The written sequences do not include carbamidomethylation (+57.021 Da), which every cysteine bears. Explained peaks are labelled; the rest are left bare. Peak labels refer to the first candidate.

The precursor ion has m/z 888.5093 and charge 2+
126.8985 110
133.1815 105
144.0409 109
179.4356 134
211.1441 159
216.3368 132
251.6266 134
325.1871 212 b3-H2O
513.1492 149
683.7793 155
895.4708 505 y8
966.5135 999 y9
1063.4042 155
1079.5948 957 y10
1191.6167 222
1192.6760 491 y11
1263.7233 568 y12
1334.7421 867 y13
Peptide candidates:
1. LTQVAALLALEQAAHAR: fairly confident
Modifications: none | Chemical formula: C78H134N24O23 | Mass error: -0.7 ppm | Share of listed intensity explained: 75% | Cleavages seen: 6 of 16 | Protein match: Conserved oligomeric Golgi complex subunit 4-like (LOC113501476, A0A7E5WCI8) | Residues: 85-101 | Stretches of unproven order: L1-V4, L10-R17

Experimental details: Organisms in this study: Spodoptera frugiperda and Trichoplusia ni. Sample conditions: strain: High Five; material: cells; extract: tryptic peptides, high pH reversed-phase prefractionated; method: MaxQuant Andromeda peak list, HCD FTMS. The digesting enzyme was trypsin. Fragment m/z values are singly charged equivalents where a charge could be assigned, and as recorded otherwise.